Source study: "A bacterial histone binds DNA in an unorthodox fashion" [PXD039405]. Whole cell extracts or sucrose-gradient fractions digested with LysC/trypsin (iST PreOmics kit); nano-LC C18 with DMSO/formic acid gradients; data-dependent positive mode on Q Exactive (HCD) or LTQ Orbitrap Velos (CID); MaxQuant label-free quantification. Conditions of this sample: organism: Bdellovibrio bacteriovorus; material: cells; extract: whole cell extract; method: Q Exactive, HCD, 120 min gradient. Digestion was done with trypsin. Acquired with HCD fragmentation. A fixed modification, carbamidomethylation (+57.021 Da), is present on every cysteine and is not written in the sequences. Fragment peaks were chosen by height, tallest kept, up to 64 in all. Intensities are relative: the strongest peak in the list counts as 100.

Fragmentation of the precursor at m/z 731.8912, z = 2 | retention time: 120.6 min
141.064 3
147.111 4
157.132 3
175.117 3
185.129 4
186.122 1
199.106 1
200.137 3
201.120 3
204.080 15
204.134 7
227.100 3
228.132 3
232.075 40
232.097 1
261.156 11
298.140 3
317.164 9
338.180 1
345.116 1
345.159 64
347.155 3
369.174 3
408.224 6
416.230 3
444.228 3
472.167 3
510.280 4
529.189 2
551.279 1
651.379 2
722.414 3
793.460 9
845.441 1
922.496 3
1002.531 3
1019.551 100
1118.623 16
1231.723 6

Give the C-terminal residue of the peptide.
Arginine (R).

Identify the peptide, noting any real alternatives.
CAIVPEAASILYR - 99%

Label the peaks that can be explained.
internal AI-CO at 157.132; y1 at 175.117; internal AI at 185.129; internal PE-CO at 199.106; a2 at 204.080; internal PE at 227.100; b2 at 232.075; internal PEA at 298.140; a3 at 317.164; y2 at 338.180; b3 at 345.159; internal PEAA at 369.174; a4 at 416.230; b4 at 444.228; y9^2 at 510.280; y5 at 651.379; y6 at 722.414; y7 at 793.460; y8 at 922.496; y9-NH3 at 1002.531; y9 at 1019.551; y10 at 1118.623; y11 at 1231.723

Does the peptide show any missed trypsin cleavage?
The peptide contains none.

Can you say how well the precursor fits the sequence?
Theoretical m/z 731.8898; mass error +2.0 ppm.

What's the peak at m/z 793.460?
The annotation at m/z 793.460 is y7, which stands for the last 7 residues (AASILYR), charge 1+.

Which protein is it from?
NadR/Ttd14 AAA domain-containing protein (B9G79_07265, A0A1Z3N7F6, Bdellovibrio bacteriovorus), residues 32 to 44.